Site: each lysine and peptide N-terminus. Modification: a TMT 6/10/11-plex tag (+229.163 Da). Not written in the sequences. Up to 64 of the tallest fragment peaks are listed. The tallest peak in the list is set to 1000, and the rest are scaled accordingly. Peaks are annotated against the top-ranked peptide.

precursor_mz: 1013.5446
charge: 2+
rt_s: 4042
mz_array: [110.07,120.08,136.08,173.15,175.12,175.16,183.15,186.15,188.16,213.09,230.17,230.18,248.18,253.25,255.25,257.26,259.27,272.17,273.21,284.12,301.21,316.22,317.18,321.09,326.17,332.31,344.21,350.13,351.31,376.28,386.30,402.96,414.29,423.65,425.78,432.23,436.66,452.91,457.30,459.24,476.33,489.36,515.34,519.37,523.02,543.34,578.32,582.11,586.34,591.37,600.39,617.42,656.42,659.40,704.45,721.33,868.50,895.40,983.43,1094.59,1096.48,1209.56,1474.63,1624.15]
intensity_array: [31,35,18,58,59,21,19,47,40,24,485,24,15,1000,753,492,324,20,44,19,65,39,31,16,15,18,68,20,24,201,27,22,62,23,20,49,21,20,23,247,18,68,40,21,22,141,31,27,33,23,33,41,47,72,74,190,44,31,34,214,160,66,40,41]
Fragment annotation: y1 +K = 376.28 | y2 +L = 489.36 | y3 +Q = 617.42 | y4 +S = 704.45 | b1 +N = 344.21 | b2 +D = 459.24 | b4 +FD = 721.33 | b6 +SS = 895.40 | b8 +SN = 1096.48 | b9 +L = 1209.56 | y3-17 = 600.39 | a1 = 316.22 | a3 = 578.32 | int FDS = 350.13 | imm(F) = 120.08 | cleaved tag = 230.17
Proposed peptide: NDFDSSSNLLSQLK
Confidence: very high, 99%
Matched intensity: 30%
Bond coverage: 10 of 13
Observed mass: 2025.075 Da
Order not fixed by the main ion series: F3-D4, S7-N8

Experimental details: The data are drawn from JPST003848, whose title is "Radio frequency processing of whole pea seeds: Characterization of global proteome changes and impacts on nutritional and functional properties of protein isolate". The sample derives from Lathyrus oleraceus subsp. oleraceus. Conditions of this sample: material: seed protein isolate. Protein digestion was performed with trypsin. Spectra from Q Exactive.